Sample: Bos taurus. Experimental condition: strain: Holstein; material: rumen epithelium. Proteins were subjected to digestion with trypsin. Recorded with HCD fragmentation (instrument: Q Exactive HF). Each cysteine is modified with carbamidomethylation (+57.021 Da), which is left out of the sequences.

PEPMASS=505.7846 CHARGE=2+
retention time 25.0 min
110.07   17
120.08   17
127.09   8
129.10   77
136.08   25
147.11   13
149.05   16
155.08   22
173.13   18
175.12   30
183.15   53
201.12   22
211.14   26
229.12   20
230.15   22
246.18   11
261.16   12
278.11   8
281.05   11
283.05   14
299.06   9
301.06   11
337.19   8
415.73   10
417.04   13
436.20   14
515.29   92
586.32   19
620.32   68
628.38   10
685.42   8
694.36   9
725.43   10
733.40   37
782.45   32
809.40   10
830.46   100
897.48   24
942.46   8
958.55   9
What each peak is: 515.29 -> y5, 782.45 -> y8, 175.12 -> y1, 897.48 -> y9, 201.12 -> a2, 229.12 -> b2, 725.43 -> y7, 628.38 -> y6
Best hit: LDGPLPSGVR (0.99)
PTMs: none
Precursor mass error: -1.0 ppm
Share of listed intensity explained: 25%
Backbone bonds with an ion: 6 of 9
Protein: Nectin-4 (NECTIN4, Q5E9Z9)
Residues: 285-294
Neutral mass: 1009.555 Da
Probable co-eluting peptide: KVDLTKPLIATCR (3+), giving 436.20 -> y3, 620.32 -> y5, 685.42 -> b6, 733.40 -> y6, 830.46 -> y7, 958.55 -> y8